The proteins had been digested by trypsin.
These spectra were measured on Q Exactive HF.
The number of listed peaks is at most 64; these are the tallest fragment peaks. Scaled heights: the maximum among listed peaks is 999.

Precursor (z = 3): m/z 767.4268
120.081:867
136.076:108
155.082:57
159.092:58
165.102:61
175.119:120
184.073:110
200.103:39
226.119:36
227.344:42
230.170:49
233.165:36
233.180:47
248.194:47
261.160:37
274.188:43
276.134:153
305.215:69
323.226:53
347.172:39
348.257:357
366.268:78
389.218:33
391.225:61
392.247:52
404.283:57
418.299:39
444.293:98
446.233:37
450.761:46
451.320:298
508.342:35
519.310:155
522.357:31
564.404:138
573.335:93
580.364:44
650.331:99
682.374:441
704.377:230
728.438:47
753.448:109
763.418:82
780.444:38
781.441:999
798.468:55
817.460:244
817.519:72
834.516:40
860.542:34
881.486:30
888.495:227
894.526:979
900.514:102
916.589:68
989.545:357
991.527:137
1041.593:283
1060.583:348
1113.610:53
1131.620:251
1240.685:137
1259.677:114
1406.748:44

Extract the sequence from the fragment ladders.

The 3+ precursor ion, m/z 767.4268, has neutral mass 2299.259 Da.

Stepping through the y ions from the C-terminus, beginning from water plus a proton (19.018):
y1 175.119: +156.101 = R
y2 274.188: +99.069 = V
y4 444.293: +170.105 = a mass that would fit A + V, or G + L/I
y5 573.335: +129.042 = E
y6 704.377: +131.042 = M
y7 817.460: +113.083 = L/I
y8 888.495: +71.035 = A
y9 989.545: +101.050 = T
y10 1060.583: +71.038 = A
y11 1131.620: +71.037 = A
y12 1259.677: +128.057 = Q
y13 1406.748: +147.071 = F
Delta mass, final y ion to intact peptide (MH+): 893.52 = a gap of unknown composition

b series read N-terminus first; origin at a proton (1.007):
b1 404.283: +403.276 = V with the terminal +304.21
b2 519.310: +115.027 = D
b3 682.374: +163.064 = Y
b4 781.441: +99.067 = V
b5 894.526: +113.085 = L/I
b6 1041.593: +147.067 = F
b8 1240.685: +199.092 = a mass that would fit A + Q

Partial sequence: [+304.2071]-VDYVLFQAATALME[170.105 Da]VR. Any L could be I.

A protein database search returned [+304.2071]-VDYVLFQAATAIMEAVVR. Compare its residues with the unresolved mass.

- AV: calculated 170.106, observed 170.105
Total: 2299.257 Da calculated, 2299.259 Da from the precursor.

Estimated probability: 99%
Marked peaks:
* 120.081 = imm. F
* 136.076 = imm. Y
* 175.119 = y1
* 200.103 = int. QA
* 233.165 = int. LF-CO
* 261.160 = int. LF
* 274.188 = y2
* 276.134 = int. FQ
* 305.215 = whole tag
* 347.172 = int. FQA
* 389.218 = int. LFQ
* 404.283 = b1
* 444.293 = y4
* 519.310 = b2
* 573.335 = y5
* 682.374 = b3
* 704.377 = y6
* 753.448 = a4
* 781.441 = b4
* 817.460 = y7
* 888.495 = y8
* 894.526 = b5
* 989.545 = y9
* 1041.593 = b6
* 1060.583 = y10
* 1113.610 = y11-H2O
* 1131.620 = y11
* 1240.685 = b8
* 1259.677 = y12
* 1406.748 = y13